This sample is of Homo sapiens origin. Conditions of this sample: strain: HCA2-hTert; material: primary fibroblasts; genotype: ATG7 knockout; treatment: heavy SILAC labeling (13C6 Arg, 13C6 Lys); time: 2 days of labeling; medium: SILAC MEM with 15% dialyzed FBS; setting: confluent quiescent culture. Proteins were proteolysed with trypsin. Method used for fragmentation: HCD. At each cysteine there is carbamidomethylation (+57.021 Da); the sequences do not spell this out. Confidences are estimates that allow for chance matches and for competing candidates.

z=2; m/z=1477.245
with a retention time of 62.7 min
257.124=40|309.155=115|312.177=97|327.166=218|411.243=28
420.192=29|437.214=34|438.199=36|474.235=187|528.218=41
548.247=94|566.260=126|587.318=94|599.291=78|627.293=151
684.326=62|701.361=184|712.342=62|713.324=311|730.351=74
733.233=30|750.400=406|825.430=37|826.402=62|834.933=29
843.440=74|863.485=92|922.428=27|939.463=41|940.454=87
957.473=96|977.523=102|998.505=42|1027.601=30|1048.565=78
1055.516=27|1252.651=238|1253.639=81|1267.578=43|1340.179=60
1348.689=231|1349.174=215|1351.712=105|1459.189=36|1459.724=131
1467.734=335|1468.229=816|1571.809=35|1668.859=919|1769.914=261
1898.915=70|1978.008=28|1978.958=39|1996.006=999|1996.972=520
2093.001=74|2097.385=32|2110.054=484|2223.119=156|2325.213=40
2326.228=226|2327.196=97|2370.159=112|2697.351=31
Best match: QQPTQFINPETPGYVGFANLPNQVHR as its M+1 isotope - 90%
Mods: none | Theoretical neutral mass: 2951.4678 Da | Backbone bonds with an ion: 17 of 25 | Organism: Homo sapiens | Residues whose order the peaks leave open: P3-Q5, G13-Y14, G16-F17, P21-Q23, H25-R26
Peak identities:
m/z 257.124: b2+
m/z 309.155: internal QPT-H2O
m/z 312.177: y2+
m/z 327.166: internal QPT
m/z 411.243: y3+
m/z 437.214: b4-H2O+
m/z 438.199: b4-NH3+
m/z 474.235: internal PTQF
m/z 566.260: b5-NH3+
m/z 587.318: internal PTQFI
m/z 701.361: internal PTQFIN
m/z 712.342: b6-H2O+
m/z 713.324: b6-NH3+
m/z 730.351: b6+
m/z 750.400: y6+
m/z 825.430: b7-H2O+
m/z 826.402: b7-NH3+
m/z 834.933: y15++
m/z 843.440: b7+
m/z 863.485: y7+
m/z 939.463: b8-H2O+
m/z 940.454: b8-NH3+
m/z 957.473: b8+
m/z 977.523: y8+
m/z 998.505: y18++
m/z 1048.565: y9+
m/z 1055.516: y19++
m/z 1252.651: y11+
m/z 1267.578: b11-NH3+
m/z 1340.179: y24-NH3++
m/z 1348.689: y24++
m/z 1351.712: y12+
m/z 1467.734: precursor-H2O++
m/z 1468.229: precursor-NH3++
m/z 1571.809: y14+
m/z 1668.859: y15+
m/z 1769.914: y16+
m/z 1898.915: y17+
m/z 1978.008: y18-H2O+
m/z 1978.958: y18-NH3+
m/z 1996.006: y18+
m/z 2093.001: y19-NH3+
m/z 2110.054: y19+
m/z 2223.119: y20+
m/z 2370.159: y21+